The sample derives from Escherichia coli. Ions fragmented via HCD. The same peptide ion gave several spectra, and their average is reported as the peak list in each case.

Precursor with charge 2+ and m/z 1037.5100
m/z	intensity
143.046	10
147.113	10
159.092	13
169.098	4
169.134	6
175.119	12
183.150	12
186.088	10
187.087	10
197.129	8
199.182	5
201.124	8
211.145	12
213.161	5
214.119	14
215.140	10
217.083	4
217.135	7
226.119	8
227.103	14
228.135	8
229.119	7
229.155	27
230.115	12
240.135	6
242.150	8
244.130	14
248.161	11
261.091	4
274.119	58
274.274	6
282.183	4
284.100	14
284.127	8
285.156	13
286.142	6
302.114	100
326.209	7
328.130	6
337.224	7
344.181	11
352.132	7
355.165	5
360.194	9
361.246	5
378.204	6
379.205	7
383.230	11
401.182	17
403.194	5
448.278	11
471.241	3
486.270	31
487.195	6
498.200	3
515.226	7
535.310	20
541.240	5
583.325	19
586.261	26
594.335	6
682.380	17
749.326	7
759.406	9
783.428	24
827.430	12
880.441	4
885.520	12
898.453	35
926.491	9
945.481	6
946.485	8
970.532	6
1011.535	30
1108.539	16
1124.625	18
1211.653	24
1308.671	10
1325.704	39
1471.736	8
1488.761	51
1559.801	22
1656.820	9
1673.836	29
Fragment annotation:
147.113	y1
248.161	y2
361.246	y3
448.278	y4
535.310	y5
682.380	y6
783.428	y7
898.453	y8
1011.535	y9
1124.625	y10
1211.653	y11
1325.704	y12
1488.761	y13
1559.801	y14
1673.836	y15
302.114	b2
401.182	b3
515.226	b4
586.261	b5
749.326	b6
880.441	y8-18
1308.671	y12-17
1471.736	y13-17
1656.820	y15-17
284.100	b2-18
498.200	b4-17
274.119	a2
186.088	internal-NA
197.129	internal-LT-18
201.124	internal-SL
214.119	internal-VN
215.140	internal-LT
217.083	internal-DT
229.119	internal-ID
285.156	internal-VNA
471.241	internal-WVNA
159.092	imm(W)
Candidate: DWVNAYNSLIDTFSSLTK
Probability: 0.99
Modified residues: none
Elemental formula: C94H140N22O31
Theoretical neutral mass: 2073.0055 Da
Matched intensity: 62%
Bonds covered: 16 of 17
Species: Escherichia coli
Stretches of unproven order: D1-W2